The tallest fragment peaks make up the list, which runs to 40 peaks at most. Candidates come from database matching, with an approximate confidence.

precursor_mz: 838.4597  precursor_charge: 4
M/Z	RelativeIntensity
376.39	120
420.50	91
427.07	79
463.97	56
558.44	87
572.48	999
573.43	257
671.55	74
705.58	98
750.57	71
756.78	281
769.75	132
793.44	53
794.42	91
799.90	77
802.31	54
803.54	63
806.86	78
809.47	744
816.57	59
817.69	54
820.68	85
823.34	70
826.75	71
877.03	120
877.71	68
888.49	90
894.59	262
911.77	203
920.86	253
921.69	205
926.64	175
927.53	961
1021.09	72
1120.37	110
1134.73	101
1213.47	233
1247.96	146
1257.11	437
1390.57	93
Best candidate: [TMT6plex]-K[TMT6plex]PPAPPS[Phospho]PVQSQSPSTNWSPAVPVK[TMT6plex] 0.85; else something unlisted 0.15
Modifications: a TMT 6/10/11-plex tag on the N-terminus, a TMT 6/10/11-plex tag on K1, phosphorylation on S7 and a TMT 6/10/11-plex tag on K25
Precursor mass error: +1.6 ppm
Cleavages seen: 12 of 24
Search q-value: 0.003
Taxon: Homo sapiens
Observed mass: 3349.810 Da
Annotated peaks: 376.39 is y1, 572.48 is y3, 671.55 is y4, 420.50 is y6²⁺, 926.64 is y7, 463.97 is y7²⁺, 756.78 is y12²⁺, 799.90 is y13²⁺, 1021.09 is y17²⁺, 427.07 is b4²⁺, 705.58 is b9²⁺, 769.75 is b10²⁺, 877.03 is b12²⁺, 920.86 is b13²⁺, 1120.37 is b17²⁺, 1213.47 is b18²⁺, 1257.11 is b19²⁺, 1390.57 is b22²⁺, 558.44 is b7-H3PO4²⁺, 911.77 is b13-H2O²⁺, 1247.96 is b19-H2O²⁺, 573.43 is y3+i

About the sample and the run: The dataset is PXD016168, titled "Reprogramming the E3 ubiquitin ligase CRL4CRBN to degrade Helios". The analysed material came from Homo sapiens. Recorded for this sample: run type: fraction series; strain: Jurkat; material: cells; health: T-cell acute lymphoblastic leukemia cell line; time: 4 hours; tmt channels: vehicle (DMSO) x3, ALV1 1 µM, ALV2 1 µM; fraction: 14. The protease used was trypsin. The fragmentation method was CID, and the measurements were made on Orbitrap Fusion Lumos. Fragment tolerance: 0.5 m/z.